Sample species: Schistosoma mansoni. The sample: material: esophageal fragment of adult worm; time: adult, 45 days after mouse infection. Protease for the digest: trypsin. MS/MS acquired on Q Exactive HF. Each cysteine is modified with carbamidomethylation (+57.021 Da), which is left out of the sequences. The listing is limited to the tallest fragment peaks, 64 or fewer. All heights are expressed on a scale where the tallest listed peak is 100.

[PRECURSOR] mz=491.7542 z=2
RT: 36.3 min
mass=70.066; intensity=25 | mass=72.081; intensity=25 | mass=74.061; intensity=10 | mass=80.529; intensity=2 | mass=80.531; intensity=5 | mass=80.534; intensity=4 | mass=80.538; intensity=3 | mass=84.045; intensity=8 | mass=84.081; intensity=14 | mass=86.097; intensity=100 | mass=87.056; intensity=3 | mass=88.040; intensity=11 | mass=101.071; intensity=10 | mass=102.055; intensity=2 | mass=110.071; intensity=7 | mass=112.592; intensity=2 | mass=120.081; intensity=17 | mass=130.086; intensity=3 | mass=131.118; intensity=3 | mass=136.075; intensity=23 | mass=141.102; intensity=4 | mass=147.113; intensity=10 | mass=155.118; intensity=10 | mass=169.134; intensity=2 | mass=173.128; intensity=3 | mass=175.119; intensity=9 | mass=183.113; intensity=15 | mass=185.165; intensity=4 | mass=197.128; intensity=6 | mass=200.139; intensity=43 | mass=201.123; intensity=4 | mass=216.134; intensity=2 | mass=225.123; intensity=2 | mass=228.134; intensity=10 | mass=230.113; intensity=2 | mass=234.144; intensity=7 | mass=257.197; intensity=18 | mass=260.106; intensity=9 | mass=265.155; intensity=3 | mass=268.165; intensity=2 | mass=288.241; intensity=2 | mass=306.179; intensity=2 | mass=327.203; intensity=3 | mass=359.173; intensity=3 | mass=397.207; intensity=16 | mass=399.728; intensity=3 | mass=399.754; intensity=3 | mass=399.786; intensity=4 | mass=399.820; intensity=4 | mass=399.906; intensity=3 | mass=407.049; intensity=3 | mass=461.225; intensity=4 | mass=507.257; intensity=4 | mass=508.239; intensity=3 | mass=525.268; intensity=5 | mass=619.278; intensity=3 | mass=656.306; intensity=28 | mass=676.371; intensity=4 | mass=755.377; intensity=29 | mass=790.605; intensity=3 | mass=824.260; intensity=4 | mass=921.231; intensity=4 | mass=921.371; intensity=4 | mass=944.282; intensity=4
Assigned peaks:
147.113	y1 +K
234.144	y2 +S
397.207	y3 +Y
525.268	y4 +Q
656.306	y5 +M
755.377	y6 +V
228.134	b2 +NL
327.203	b3 +V
130.086	y1-17
216.134	y2-18
507.257	y4-18
508.239	y4-17
87.056	a1
200.139	a2
260.106	int MQ
359.173	int VMQ
72.081	immonium V
84.045	immonium Q-17
84.081	immonium K-17
86.097	immonium L/I
101.071	immonium Q
136.075	immonium Y
Peptide call: NLVMQYSK (almost certain)
Mods: none
Mass error: -1.5 ppm
Share of listed intensity explained: 61%
Backbone bonds with an ion: 6 of 7
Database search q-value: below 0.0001
Observed mass: 981.494 Da
Residues the ladder does not order: N1-L2